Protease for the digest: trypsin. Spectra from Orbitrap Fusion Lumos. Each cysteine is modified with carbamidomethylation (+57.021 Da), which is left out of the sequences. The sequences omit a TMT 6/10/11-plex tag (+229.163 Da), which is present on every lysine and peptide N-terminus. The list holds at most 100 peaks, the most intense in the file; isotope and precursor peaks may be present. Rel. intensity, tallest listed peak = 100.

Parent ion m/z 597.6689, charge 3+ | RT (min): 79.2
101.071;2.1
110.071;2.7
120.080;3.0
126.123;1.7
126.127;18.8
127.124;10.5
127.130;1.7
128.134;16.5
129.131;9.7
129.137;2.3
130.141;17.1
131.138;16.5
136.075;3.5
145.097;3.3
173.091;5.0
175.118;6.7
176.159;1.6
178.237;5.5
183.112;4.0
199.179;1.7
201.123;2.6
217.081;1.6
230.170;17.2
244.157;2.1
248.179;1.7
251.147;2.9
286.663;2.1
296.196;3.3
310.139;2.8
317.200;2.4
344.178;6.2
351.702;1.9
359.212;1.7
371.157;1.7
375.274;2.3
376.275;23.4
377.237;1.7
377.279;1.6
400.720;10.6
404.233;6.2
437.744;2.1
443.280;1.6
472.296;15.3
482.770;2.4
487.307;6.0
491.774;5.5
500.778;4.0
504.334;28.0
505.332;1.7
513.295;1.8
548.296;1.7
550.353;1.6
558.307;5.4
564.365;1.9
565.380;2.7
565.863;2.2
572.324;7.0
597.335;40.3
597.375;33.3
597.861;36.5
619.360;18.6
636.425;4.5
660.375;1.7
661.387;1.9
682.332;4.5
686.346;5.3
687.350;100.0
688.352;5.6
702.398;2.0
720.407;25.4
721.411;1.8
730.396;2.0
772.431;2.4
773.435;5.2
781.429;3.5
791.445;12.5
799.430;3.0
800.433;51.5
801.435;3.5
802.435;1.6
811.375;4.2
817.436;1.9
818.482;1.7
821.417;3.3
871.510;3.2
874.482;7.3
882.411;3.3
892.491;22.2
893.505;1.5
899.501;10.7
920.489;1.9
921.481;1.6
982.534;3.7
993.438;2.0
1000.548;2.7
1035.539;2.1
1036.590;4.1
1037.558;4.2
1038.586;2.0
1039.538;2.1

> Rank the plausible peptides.
SSPADLVTATDQK
Conf.: 0.99

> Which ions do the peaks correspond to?
101.071 = imm. Q, 126.123 = reporter, 126.127 = reporter, 127.124 = reporter, 127.130 = reporter, 128.134 = reporter, 129.131 = reporter, 129.137 = reporter, 130.141 = reporter, 131.138 = reporter, 145.097 = int. TA-CO, 173.091 = int. TA, 183.112 = int. VT-H2O, 201.123 = int. VT, 217.081 = int. TD, 230.170 = cleaved tag, 244.157 = y2-NH3++, 317.200 = b1, 351.702 = y4-H2O++, 371.157 = int. SPAD, 376.275 = y1, 377.279 = y1 isotope, 404.233 = b2, 437.744 = y6-H2O++, 487.307 = y2-NH3, 504.334 = y2, 572.324 = b4, 619.360 = y3, 687.350 = b5, 688.352 = b5 isotope, 702.398 = y4-H2O, 720.407 = y4, 721.411 = y4 isotope, 773.435 = y5-H2O, 791.445 = y5, 800.433 = b6, 801.435 = b6 isotope, 802.435 = b6 2nd isotope, 871.510 = a7, 874.482 = y6-H2O, 892.491 = y6, 899.501 = b7, 982.534 = b8-H2O, 1000.548 = b8

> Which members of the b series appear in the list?
b1, b2, b4, b5, b6, b7 and b8.

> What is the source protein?
Inositol-1-monophosphatase (IMPA1, A0ABI7W7E2), residues 77 to 89.